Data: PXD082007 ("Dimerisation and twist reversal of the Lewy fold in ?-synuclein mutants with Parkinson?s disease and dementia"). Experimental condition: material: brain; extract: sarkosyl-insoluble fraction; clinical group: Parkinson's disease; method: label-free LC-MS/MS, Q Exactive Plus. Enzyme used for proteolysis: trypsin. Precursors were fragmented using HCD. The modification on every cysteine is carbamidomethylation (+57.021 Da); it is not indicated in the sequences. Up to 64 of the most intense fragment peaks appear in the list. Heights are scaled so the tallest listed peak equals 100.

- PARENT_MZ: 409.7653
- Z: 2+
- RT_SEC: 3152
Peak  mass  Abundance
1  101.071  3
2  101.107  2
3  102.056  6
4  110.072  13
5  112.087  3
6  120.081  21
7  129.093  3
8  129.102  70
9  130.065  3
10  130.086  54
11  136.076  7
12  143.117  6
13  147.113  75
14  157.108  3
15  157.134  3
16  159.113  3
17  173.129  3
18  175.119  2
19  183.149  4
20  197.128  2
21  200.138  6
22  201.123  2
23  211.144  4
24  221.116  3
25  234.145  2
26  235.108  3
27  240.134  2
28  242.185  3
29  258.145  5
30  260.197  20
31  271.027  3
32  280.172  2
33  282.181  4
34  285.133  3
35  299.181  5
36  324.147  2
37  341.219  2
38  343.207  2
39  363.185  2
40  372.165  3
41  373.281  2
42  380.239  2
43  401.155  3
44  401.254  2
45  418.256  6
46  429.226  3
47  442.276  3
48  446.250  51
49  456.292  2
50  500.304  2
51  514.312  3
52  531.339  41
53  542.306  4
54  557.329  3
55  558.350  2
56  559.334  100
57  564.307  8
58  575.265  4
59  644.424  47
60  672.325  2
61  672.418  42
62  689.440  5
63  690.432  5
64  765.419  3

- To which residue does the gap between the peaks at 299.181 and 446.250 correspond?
  Difference 147.069, in line with phenylalanine (F) (residue mass 147.068).

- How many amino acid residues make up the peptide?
  7 residues.

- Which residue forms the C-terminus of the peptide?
  K, lysine.

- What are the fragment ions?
  imm. K (101.107); imm. R-NH3 (112.087); imm. F (120.081); y1-H2O (129.102); y1-NH3 (130.086); y1 (147.113); y2-H2O (242.185); y2 (260.197); b5^2 (280.172); b3 (299.181); y3 (373.281); prec-NH3^2 (401.254); a4 (418.256); b4-NH3 (429.226); b4 (446.250); a5 (531.339); b5-NH3 (542.306); b5 (559.334); a6 (644.424); b6 (672.418)

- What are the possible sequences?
  RAAFLLK
Match probability: 0.90
Could also be: none in contention

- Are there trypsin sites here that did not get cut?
  The chain stayed uncut after R1, which makes 1.

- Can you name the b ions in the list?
  b3, b4, b5 and b6.

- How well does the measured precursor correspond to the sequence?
  Calculation gives m/z 409.7660, hence an error of -1.7 ppm.

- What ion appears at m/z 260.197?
  Peak at m/z 260.197, assigned y2: the last 2 residues (LK), charge 1+.